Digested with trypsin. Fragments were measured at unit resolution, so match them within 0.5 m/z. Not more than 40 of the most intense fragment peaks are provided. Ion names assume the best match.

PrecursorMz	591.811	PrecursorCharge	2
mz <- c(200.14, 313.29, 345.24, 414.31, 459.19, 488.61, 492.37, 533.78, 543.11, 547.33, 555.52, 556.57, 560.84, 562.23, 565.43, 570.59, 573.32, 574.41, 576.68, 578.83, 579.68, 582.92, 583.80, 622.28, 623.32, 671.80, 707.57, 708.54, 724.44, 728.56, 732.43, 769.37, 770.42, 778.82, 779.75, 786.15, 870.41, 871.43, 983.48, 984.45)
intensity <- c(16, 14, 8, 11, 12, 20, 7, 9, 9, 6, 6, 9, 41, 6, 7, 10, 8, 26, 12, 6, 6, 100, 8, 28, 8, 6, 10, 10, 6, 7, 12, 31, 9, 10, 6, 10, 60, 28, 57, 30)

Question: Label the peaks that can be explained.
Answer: 345.24 y(3), 459.19 y(4), 622.28 y(5), 769.37 y(6), 870.41 y(7), 983.48 y(8), 492.37 y(8)^2+, 556.57 y(9)^2+, 200.14 b(2), 313.29 b(3), 414.31 b(4), 724.44 b(6), 547.33 y(9)-H2O^2+, 582.92 precursor-H2O^2+, 623.32 y(5) iso1, 770.42 y(6) iso1, 871.43 y(7) iso1, 984.45 y(8) iso1

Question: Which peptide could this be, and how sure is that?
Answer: AQLTFYNPTK, probability 0.99

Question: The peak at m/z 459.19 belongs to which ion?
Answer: That peak, m/z 459.19, is y(4): the last 4 residues (NPTK), charge 1+.

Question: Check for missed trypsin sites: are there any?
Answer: No, none.

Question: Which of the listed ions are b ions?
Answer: b2, b3, b4 and b6.